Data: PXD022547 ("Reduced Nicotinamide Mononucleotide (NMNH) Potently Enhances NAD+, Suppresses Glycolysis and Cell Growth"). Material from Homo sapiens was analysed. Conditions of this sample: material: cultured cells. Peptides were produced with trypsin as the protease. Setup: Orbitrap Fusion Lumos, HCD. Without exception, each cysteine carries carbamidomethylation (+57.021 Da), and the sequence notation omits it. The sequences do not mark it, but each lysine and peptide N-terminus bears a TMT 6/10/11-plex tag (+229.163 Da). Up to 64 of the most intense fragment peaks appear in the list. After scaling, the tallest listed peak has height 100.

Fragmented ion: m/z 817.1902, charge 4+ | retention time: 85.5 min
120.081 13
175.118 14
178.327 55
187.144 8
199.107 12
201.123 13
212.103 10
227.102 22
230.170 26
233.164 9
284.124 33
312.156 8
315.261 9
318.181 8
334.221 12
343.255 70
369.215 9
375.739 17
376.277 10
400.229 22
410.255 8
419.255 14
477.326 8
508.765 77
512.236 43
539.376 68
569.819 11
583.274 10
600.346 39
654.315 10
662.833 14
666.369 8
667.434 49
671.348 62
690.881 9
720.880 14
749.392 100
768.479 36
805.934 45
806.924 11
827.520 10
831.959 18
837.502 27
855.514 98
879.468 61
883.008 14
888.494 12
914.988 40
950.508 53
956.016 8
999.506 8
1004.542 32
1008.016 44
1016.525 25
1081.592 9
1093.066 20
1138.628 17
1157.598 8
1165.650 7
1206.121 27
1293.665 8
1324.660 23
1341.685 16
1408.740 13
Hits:
  LPVQTSPEGLDAAFIGVPLDTGTSNRPGAR [almost certain, 99%]
Mods: only the fixed ones | Molecular formula: C140[13C]4H234N39[15N]O46 | Monoisotopic mass: 3264.7305 Da | Precursor error: +0.4 ppm | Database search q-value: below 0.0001 | From protein: Guanidino acid hydrolase, mitochondrial (AGMAT, Q9BSE5) | Taxon: Homo sapiens | Measured neutral mass: 3264.732 Da | Residues the ladder does not order: P2-V3, P18-D20, T21-R26, P27-A29
Peaks accounted for: imm F 120.081, y1 175.118, internal-PE-CO 199.107, internal-PE 227.102, intact tag 230.170, internal-PEG 284.124, a1 315.261, internal-FIG 318.181, b1 343.255, y4 400.229, y10^2+ 508.765, internal-PEGLD 512.236, b3 539.376, internal-PEGLDA 583.274, y13-NH3^2+ 662.833, b4 667.434, y13^2+ 671.348, y14^2+ 720.880, y15^2+ 749.392, b5 768.479, y16^2+ 805.934, a6 827.520, b6-H2O 837.502, b6 855.514, y17^2+ 879.468, y18^2+ 914.988, y19^2+ 950.508, y10-NH3 999.506, y20^2+ 1008.016, y10 1016.525, y22^2+ 1093.066, b9 1138.628, y23^2+ 1157.598, y24^2+ 1206.121, y13-NH3 1324.660, y13 1341.685